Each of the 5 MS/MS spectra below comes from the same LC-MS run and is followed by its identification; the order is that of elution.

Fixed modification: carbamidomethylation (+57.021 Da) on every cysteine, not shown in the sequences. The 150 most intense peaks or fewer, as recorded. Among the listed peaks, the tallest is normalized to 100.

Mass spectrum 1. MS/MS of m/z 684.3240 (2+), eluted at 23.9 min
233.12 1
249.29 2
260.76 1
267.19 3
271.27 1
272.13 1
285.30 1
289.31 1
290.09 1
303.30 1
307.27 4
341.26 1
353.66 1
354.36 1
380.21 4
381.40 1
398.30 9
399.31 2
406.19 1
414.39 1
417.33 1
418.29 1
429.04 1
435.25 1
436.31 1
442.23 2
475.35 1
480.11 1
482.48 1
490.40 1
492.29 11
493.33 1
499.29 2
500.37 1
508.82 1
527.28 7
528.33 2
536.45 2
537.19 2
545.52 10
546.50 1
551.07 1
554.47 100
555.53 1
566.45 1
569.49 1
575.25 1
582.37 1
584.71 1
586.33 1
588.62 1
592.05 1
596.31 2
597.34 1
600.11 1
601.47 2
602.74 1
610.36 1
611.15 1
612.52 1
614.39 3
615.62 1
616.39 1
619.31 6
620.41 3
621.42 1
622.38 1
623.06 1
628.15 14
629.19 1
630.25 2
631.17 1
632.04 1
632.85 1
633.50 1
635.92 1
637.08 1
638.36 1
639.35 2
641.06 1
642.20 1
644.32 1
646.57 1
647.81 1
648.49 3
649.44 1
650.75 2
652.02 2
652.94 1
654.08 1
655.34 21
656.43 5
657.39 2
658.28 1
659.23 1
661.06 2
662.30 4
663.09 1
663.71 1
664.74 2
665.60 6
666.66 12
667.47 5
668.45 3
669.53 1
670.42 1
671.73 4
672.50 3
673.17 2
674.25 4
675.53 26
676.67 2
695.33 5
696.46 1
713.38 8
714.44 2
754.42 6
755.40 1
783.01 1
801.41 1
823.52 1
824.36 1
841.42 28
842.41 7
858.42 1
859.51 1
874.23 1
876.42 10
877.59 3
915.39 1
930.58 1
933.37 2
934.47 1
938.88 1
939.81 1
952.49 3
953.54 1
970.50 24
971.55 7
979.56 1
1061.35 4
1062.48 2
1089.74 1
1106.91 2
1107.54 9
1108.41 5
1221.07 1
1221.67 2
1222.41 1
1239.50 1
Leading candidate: EKSM[Oxidation]MAENKQR, probability 0.90
Modifications: oxidation on M4 | Backbone bonds with an ion: 3 of 10 | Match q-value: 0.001 | Order not shown by the fragments: E1-M4, M5-A6, N8-R11
Assigned peaks:
b4	492.29
b4 isotope	493.33
y4-H2O	527.28
y4-H2O isotope	528.33
y4	545.52
y4 isotope	546.50
y5	674.25
precursor-H2O++	675.53
y7	876.42
y7 isotope	877.59

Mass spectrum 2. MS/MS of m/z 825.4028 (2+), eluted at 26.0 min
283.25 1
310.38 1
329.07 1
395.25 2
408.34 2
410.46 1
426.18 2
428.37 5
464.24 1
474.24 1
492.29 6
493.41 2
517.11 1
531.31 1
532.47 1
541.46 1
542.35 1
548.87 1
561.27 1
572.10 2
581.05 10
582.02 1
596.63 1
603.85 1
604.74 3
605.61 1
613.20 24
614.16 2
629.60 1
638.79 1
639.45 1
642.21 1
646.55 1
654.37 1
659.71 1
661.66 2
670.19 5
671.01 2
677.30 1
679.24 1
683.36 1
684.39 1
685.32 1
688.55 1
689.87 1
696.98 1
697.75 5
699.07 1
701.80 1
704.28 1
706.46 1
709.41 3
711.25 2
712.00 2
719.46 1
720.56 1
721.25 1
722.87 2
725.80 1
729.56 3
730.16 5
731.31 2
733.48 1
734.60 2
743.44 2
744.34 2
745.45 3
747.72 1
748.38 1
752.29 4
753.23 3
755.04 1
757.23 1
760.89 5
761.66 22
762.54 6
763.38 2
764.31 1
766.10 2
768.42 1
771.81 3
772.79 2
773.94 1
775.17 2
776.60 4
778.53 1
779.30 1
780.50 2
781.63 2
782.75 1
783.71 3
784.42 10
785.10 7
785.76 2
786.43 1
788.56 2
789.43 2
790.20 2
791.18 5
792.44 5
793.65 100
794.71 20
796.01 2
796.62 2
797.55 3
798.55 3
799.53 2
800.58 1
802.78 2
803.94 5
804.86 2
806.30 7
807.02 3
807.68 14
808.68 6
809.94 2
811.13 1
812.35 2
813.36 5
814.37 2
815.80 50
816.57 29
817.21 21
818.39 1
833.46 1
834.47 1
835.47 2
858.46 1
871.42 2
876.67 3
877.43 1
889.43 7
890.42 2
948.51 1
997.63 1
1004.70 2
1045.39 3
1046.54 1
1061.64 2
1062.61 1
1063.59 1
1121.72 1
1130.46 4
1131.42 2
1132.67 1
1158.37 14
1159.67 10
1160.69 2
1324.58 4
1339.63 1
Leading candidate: FYDYGKDRIPM[Oxidation]TK, probability 0.99
Modifications: oxidation on M11 | Backbone bonds with an ion: 6 of 12 | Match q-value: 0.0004 | Order not shown by the fragments: F1-D3, G5-K6, P10-K13
Assigned peaks:
b3	426.18
y4	492.29
y4 isotope	493.41
y10++	613.20
y6	761.66
y6 isotope	762.54
b7-H2O	871.42
y7	876.67
b7	889.43
b7 isotope	890.42
b8	1045.39
b8 isotope	1046.54
y9	1061.64
y9 isotope	1062.61
b9	1158.37

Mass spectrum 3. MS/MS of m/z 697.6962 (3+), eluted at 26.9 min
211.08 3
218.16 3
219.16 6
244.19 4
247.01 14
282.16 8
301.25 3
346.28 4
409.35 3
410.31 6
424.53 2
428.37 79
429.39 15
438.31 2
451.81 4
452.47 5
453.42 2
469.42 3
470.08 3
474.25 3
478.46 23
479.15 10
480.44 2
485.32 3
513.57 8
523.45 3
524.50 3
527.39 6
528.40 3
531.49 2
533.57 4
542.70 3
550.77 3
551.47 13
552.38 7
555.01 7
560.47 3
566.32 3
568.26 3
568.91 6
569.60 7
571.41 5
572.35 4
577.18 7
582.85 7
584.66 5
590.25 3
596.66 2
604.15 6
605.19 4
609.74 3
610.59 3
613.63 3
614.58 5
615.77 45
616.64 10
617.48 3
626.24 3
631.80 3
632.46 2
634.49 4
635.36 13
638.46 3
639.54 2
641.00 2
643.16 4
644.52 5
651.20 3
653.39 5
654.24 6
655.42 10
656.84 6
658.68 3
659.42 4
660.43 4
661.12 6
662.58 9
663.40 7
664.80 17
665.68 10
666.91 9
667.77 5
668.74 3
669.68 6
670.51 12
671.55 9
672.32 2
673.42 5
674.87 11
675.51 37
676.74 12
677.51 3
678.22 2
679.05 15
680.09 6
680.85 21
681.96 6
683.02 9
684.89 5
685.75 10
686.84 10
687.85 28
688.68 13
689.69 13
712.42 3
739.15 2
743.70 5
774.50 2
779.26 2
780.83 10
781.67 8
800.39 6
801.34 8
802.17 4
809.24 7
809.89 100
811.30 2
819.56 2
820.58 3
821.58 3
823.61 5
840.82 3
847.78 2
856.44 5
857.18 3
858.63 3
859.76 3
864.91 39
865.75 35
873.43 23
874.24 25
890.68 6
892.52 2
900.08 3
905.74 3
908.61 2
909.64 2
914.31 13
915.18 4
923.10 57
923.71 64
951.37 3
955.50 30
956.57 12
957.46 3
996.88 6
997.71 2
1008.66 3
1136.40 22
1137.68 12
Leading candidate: VFVQGYEKGQPDEELKPK, probability 0.99
Modifications: none | Backbone bonds with an ion: 9 of 17 | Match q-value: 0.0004 | Order not shown by the fragments: Y6-K8, G9-Q10, P11-D12, L15-K18
Assigned peaks:
b2	247.01
b4	474.25
y8++	478.46
y4	485.32
y16+++	615.77
y17+++	664.80
b12++	674.87
y13++	780.83
y14++	809.89
y15++	873.43
y16++	923.10
b8	951.37
y8	955.50
y8 isotope	956.57
b10	1136.40

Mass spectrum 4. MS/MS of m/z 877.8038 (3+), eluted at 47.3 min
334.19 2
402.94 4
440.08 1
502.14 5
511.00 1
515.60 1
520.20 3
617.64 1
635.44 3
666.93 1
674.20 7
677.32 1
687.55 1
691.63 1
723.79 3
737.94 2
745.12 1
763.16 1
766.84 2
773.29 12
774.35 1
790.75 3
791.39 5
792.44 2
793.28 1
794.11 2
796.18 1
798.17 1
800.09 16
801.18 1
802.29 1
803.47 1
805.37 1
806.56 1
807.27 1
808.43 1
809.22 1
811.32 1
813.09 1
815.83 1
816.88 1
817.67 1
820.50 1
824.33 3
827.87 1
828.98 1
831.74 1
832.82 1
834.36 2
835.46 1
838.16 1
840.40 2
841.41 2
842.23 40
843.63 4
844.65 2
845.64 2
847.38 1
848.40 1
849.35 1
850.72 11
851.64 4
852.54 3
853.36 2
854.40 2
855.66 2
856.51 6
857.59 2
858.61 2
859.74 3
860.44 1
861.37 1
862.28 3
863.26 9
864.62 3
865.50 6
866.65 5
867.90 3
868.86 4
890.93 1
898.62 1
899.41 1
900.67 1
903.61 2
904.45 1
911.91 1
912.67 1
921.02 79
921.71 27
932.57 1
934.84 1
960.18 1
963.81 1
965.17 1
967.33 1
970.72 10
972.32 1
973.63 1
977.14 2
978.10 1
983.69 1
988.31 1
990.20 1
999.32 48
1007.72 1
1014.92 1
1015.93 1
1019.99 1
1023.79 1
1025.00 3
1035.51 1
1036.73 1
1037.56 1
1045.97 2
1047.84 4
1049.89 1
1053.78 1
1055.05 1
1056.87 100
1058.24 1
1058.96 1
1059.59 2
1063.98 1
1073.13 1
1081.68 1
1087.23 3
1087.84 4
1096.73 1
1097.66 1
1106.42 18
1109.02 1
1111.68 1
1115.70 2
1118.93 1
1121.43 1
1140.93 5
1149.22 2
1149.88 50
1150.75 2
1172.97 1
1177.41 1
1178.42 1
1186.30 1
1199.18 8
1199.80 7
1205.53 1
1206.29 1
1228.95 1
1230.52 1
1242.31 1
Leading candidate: AYVSVDGVPQGILDRNLM[Oxidation]TALNIR, probability 0.99
Modifications: oxidation on M18 | Backbone bonds with an ion: 9 of 23 | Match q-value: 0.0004 | Order not shown by the fragments: A1-Y2, P9-L17, M18-L21, N22-R24
Assigned peaks:
b5	520.20
b6	635.44
b8-H2O	773.29
b8-H2O isotope	774.35
b8	791.39
b8 isotope	792.44
y22+++ or y14-NH3++	800.09
y7	834.36
y7 isotope	835.46
y16++	921.02
y17++	970.72
y18++	999.32
y19++	1056.87
y20++	1106.42
b21++	1115.70
y21++	1149.88
y22++	1199.18

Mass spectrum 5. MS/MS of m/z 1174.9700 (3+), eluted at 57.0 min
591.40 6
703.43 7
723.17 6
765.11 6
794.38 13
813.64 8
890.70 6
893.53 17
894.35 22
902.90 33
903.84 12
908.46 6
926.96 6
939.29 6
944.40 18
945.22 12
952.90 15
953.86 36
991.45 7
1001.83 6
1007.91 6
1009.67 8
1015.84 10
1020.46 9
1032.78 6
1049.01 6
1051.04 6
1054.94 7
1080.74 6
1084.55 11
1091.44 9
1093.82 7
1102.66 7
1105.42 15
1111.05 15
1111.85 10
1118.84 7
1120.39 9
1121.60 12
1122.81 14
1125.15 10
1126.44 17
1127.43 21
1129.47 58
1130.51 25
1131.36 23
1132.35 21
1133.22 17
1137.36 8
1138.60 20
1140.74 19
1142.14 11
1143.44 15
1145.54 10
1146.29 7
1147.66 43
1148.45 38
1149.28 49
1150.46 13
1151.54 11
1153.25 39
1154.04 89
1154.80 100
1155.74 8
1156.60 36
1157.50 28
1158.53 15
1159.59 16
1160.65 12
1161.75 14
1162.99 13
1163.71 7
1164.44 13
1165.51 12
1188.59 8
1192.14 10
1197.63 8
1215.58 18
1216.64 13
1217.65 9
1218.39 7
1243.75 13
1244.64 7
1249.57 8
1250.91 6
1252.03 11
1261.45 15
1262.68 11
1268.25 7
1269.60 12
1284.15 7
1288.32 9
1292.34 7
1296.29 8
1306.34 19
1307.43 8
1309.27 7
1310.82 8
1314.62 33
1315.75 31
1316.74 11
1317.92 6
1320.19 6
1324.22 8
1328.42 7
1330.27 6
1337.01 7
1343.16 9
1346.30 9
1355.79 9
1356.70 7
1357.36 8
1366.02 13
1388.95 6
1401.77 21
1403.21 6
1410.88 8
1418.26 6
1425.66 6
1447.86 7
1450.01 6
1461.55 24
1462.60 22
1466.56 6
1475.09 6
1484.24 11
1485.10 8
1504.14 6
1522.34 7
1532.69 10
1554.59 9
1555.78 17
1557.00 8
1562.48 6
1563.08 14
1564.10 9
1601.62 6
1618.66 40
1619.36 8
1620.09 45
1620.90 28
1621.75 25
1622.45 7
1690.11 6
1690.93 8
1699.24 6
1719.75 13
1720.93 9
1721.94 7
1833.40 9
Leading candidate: VFEGNRPTNSIVFTKLTPFILGALIAM[Oxidation]YEHK, probability 0.99
Modifications: oxidation on M27 | Backbone bonds with an ion: 14 of 30 | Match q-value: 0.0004 | Order not shown by the fragments: V1-R6, P7-I11, T14-K15, P18-I20, L21-G22, M27-Y28, H30-K31
Assigned peaks:
y5	723.17
y6	794.38
b16-H2O++	893.53
b16++	902.90
b17++	952.90
y8	1020.46
y9	1091.44
y20++	1154.80
b11	1215.58
b23++	1252.03
y11	1261.45
b12	1314.62
b12 isotope	1315.75
y25++	1410.88
b13	1461.55
b13 isotope	1462.60
b28++	1555.78
y14	1618.66
b29++	1620.09
b15	1690.93
y15	1719.75
y15 isotope	1720.93

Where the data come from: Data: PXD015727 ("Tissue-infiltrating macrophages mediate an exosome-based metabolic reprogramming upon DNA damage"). Sample source (organism): Mus musculus. The sample: run type: fraction series; material: bone marrow-derived macrophage conditioned medium; medium: serum-free medium; time: 24 hours culture; extract: SDS-PAGE gel slices, in-gel trypsin digest. Proteins were subjected to digestion with trypsin. Acquisition was done on LTQ Orbitrap. Fragment m/z values are accurate only to about 0.5.